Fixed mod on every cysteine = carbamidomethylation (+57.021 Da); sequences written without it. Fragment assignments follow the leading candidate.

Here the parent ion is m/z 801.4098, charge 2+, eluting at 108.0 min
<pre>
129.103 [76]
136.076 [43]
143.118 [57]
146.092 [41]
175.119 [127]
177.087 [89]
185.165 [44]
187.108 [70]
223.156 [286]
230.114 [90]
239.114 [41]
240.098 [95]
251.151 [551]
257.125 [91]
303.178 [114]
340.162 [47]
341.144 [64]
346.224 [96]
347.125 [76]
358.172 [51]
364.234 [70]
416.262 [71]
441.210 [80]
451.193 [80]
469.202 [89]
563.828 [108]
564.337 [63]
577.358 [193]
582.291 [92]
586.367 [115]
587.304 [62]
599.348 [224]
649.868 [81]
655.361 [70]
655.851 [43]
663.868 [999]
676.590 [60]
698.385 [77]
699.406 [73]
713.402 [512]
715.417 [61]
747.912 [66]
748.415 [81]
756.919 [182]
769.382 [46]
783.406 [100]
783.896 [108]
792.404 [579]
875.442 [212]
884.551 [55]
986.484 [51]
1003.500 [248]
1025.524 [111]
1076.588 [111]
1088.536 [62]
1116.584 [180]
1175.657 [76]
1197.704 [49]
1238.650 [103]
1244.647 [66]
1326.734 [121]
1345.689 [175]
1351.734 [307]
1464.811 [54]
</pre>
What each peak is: 175.119 (y1); 303.178 (y2); 416.262 (y3); 586.367 (y5); 715.417 (y6); 875.442 (y7); 1003.500 (y8); 1116.584 (y9); 1244.647 (y10); 1345.689 (y11); 257.125 (b2); 358.172 (b3); 698.385 (y6-NH3); 239.114 (b2-H2O); 240.098 (b2-NH3); 340.162 (b3-H2O); 341.144 (b3-NH3); 469.202 (b4-NH3); 582.291 (b5-NH3); 792.404 (p-H2O^2)
Candidates, best first: {"QQTQLQCEGLIQR": "99%"}
Mods: only the fixed ones
Chemical formula: C65H112N22O23S
Theoretical neutral mass: 1600.7991 Da
Share of listed intensity explained: 30%
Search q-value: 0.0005
Residues the ladder does not order: G9-L10

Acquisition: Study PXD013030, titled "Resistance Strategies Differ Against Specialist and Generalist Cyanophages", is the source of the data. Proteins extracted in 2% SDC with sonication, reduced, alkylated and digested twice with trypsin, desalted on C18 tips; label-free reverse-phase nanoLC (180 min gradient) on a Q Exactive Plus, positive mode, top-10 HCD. The sample: organism: Synechococcus; treatment: cyanophage infection. The proteins had been digested by trypsin. Precursor fragmentation: HCD.